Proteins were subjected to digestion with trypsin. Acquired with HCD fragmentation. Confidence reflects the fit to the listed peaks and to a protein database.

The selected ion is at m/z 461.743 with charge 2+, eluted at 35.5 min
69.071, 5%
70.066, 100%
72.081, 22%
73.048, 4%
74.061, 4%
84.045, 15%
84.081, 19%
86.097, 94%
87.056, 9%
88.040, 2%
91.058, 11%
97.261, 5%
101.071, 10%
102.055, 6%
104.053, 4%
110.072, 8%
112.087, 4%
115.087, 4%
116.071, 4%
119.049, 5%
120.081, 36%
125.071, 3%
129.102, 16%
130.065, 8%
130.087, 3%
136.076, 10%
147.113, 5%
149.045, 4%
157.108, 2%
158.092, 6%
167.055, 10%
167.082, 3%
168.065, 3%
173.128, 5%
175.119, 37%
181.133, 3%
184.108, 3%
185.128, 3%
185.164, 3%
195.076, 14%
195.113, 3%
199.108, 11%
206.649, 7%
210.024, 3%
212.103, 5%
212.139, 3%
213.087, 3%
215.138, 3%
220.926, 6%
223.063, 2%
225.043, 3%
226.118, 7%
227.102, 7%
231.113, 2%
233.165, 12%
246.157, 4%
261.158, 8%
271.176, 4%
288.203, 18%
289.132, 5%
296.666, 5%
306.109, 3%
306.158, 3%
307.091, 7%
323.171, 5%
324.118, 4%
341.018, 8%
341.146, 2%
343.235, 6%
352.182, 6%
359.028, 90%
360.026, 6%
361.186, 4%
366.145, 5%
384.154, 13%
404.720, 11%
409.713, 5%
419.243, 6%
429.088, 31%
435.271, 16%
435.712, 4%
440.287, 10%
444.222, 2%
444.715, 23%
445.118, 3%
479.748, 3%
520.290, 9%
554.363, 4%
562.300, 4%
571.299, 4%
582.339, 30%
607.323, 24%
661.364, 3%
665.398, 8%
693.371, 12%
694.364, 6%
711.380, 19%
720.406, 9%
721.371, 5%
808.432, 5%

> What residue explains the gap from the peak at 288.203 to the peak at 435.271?
Observed 147.068, residue mass 147.068, matched to phenylalanine (F).

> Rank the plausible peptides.
1. NPEFFIR [near certain, 99%]

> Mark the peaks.
- y1, 175.119
- y2, 288.203
- y3, 435.271
- y4, 582.339
- y5, 711.380
- y6, 808.432
- y6^2+, 404.720
- b2, 212.103
- b3, 341.146
- y1-18, 157.108
- y1-17, 158.092
- y2-17, 271.176
- y5-18, 693.371
- b2-17, 195.076
- b3-17, 324.118
- a1, 87.056
- a2, 184.108
- int(PE-28), 199.108
- int(PE), 227.102
- int(FI-28), 233.165
- int(FI), 261.158
- imm. P, 70.066
- imm. E-18, 84.045
- imm. L/I, 86.097
- imm. E, 102.055
- imm. R-17, 112.087
- imm. F, 120.081

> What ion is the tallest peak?
Assignment for m/z 70.066: imm. P, i.e. the immonium ion of proline.